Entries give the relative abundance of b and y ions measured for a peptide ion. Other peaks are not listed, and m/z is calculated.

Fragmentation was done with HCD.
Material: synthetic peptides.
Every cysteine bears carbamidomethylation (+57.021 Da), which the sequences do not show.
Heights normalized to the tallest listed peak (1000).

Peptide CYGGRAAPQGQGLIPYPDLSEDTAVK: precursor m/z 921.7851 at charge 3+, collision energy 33
147.113:76 y1
246.181:34 y2
317.218:43 y3
324.101:62 b2
381.123:52 b3
417.190:39 b8^2
418.266:129 y4
481.219:156 b9^2
509.730:108 b10^2
533.293:97 y5
537.769:217 y10^2
573.759:224 b11^2
594.245:161 b5
602.270:1000 b12^2
619.301:42 y11^2
658.812:120 b13^2
662.336:53 y6
665.282:68 b6
667.827:77 y12^2
736.320:633 b7
749.368:129 y7
833.372:36 b8
862.452:206 y8
961.431:209 b9
977.479:98 y9
1018.452:146 b10
1074.531:744 y10
1146.511:47 b11
1203.532:210 b12
1237.595:76 y11
1316.616:294 b13
1334.647:981 y12
1429.700:245 b14
1447.731:70 y13

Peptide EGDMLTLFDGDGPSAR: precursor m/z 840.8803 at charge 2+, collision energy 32
175.119:90 y1
302.098:465 b3
430.241:78 y4
433.139:75 b4
487.262:946 y5
546.223:56 b5
602.289:52 y6
659.311:499 y7
774.338:365 y8
921.406:948 y9
1034.490:596 y10
1135.538:1000 y11
1248.622:210 y12

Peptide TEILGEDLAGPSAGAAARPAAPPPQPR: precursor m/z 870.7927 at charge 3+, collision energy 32
175.119:26 y1
231.098:661 b2
272.172:34 y2
344.182:392 b3
346.198:11 y6^2
457.266:47 b4
497.283:13 y4
514.287:21 b5
579.331:19 y11^2
594.336:12 y5
614.849:14 y12^2
643.330:22 b6
650.368:15 y13^2
678.878:78 y14^2
691.389:82 y6
714.397:33 y15^2
757.913:24 y16^2
758.357:52 b7
762.426:11 y7
806.439:411 y17^2
834.950:1000 y18^2
870.469:910 y19^2
927.011:306 y20^2
930.516:75 y9
942.478:12 b9
984.524:302 y21^2
999.499:10 b10
1049.045:122 y22^2
1077.556:589 y23^2
1134.098:216 y24^2
1190.640:42 y25^2

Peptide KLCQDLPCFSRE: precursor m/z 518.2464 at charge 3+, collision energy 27
148.060:152 y1
242.186:21 b2
265.641:7 b4^2
269.635:14 y4^2
304.162:8 y2
323.155:94 b5^2
379.697:11 b6^2
391.194:83 y3
398.176:1000 y6^2
402.217:28 b3
428.223:13 b7^2
454.718:15 y7^2
530.276:33 b4
538.262:249 y4
645.302:548 b5
698.293:261 y5
758.387:379 b6
795.345:599 y6
855.439:6 b7
1015.470:9 b8

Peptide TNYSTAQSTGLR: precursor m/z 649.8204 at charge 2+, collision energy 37
175.119:177 y1
216.098:1000 b2
288.203:16 y2
345.224:74 y3
379.161:111 b3
446.272:113 y4
466.193:11 b4
533.304:336 y5
661.363:314 y6
732.400:467 y7
833.448:567 y8
920.480:910 y9
1083.543:530 y10
1197.586:20 y11

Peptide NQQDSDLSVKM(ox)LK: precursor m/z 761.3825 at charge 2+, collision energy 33
147.113:273 y1
243.109:1000 b2
260.197:201 y2
371.167:254 b3
407.232:344 y3
417.760:18 y7^2
486.194:138 b4
518.789:82 y9^2
535.327:371 y4
558.270:17 b10^2
573.226:13 b5
576.302:18 y10^2
634.396:142 y5
640.332:163 y11^2
688.253:66 b6
704.361:119 y12^2
721.428:325 y6
801.337:23 b7
834.512:226 y7
949.539:122 y8
987.438:23 b9
1036.571:286 y9
1115.533:18 b10
1151.598:385 y10
1279.656:257 y11
1375.652:11 b12

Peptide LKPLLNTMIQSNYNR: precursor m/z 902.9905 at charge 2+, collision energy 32
175.119:113 y1
242.186:170 b2
289.162:61 y2
339.239:50 b3
452.225:58 y3
452.323:73 b4
565.407:25 b5
566.268:75 y4
653.300:269 y5
781.359:486 y6
782.401:1000 y13^2
846.448:234 y14^2
894.443:591 y7
1025.483:470 y8
1126.531:425 y9
1240.574:869 y10
1353.658:625 y11
1466.742:189 y12
1563.795:737 y13

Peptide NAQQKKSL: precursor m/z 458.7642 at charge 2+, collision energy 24
132.102:1000 y1
186.087:303 b2
219.134:579 y2
347.229:736 y3
349.701:181 b6^2
366.224:146 y6^2
393.217:613 b7^2
401.743:439 y7^2
475.324:223 y4
698.394:309 b6
731.441:450 y6